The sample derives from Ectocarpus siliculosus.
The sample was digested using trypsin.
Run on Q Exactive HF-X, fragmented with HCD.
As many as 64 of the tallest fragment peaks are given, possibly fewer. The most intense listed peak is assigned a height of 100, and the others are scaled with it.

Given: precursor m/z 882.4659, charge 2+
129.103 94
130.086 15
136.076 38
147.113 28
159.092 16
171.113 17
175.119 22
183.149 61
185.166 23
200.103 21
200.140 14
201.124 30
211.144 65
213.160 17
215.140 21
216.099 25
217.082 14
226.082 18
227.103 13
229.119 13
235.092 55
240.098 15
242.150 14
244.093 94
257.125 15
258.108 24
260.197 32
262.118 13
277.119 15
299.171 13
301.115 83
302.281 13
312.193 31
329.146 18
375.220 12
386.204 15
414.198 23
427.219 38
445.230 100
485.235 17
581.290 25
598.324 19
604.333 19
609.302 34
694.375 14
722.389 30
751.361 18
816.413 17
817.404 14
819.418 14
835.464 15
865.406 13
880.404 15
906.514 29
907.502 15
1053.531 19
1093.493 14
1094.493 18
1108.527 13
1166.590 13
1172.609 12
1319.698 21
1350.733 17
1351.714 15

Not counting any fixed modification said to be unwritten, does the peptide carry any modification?
No, nothing to report.

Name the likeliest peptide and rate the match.
NEGIALLKEFGFPLTD (99%)

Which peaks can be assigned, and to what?
216.10 is a2, 217.08 is y2-H2O, 226.08 is b2-H2O, 235.09 is y2, 242.15 is internal GIA, 244.09 is b2, 301.12 is b3, 312.19 is internal PLT, 386.20 is a4, 414.20 is b4, 427.22 is y4-H2O, 445.23 is y4, 485.24 is b5, 581.29 is b6-NH3, 598.32 is b6, 694.38 is b7-NH3, 1053.53 is y9, 1319.70 is b12, 1350.73 is y12

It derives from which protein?
50S ribosomal protein L5, chloroplastic (rpl5, D1J740), residues 172 to 187.

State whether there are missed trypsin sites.
Uncut after K8; total 1.